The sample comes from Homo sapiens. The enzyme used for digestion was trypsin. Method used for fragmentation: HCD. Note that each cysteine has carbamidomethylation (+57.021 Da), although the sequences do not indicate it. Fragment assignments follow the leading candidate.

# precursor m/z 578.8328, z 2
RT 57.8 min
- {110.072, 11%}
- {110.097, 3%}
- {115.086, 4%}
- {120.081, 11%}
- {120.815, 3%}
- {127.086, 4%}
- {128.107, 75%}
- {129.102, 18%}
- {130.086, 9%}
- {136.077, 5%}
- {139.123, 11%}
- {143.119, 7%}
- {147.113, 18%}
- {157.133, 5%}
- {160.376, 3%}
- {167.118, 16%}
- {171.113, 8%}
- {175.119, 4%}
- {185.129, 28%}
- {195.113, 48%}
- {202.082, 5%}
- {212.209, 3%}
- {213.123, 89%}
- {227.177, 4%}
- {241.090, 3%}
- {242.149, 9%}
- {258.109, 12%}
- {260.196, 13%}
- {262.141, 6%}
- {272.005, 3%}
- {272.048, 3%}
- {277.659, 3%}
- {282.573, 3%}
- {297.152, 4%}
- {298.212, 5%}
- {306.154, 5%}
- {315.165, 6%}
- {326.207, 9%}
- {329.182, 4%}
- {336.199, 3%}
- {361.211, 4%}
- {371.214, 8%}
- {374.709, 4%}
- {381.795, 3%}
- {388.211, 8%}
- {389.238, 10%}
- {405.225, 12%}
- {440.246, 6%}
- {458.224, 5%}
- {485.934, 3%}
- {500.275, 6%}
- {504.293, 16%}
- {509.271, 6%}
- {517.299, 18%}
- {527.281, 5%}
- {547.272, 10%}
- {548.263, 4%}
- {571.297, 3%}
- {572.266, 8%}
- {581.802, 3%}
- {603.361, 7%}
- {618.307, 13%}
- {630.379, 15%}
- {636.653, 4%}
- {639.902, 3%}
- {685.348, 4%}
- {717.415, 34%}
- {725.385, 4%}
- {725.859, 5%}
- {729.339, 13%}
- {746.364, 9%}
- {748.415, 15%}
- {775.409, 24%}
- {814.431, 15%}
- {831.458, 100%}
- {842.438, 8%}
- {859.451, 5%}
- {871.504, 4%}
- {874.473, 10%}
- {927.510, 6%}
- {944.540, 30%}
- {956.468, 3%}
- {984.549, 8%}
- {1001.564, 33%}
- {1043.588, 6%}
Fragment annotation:
| m/z | ion |
|---|---|
| 147.113 | y1 +K |
| 260.196 | y2 +L |
| 389.238 | y3 +E |
| 517.299 | y4 +Q |
| 630.379 | y5 +L |
| 717.415 | y6 +S |
| 831.458 | y7 +N |
| 944.540 | y8 +I |
| 1001.564 | y9 +G |
| 213.123 | b2 +(ac)-LG |
| 326.207 | b3 +I |
| 440.246 | b4 +N |
| 527.281 | b5 +S |
| 129.102 | y1-H2O |
| 130.086 | y1-NH3 |
| 500.275 | y4-NH3 |
| 814.431 | y7-NH3 |
| 927.510 | y8-NH3 |
| 195.113 | b2-H2O |
| 509.271 | b5-H2O |
| 128.107 | a1 |
| 185.129 | a2 |
| 298.212 | a3 |
| 143.119 | int. GI-CO |
| 171.113 | int. GI |
| 202.082 | int. NS |
| 242.149 | int. LQ |
| 258.109 | int. QE |
| 315.165 | int. INS |
| 329.182 | int. SLQ |
| 458.224 | int. SLQE |
Call: (ac)-LGINSLQELK 0.99
Chemical formula: C51H89N13O17
Theoretical neutral mass: 1155.6499 Da
Error: +1.0 ppm
Share of listed intensity explained: 65%
From protein: Tumor protein D52 (TPD52, P55327)
Residues the ladder does not order: none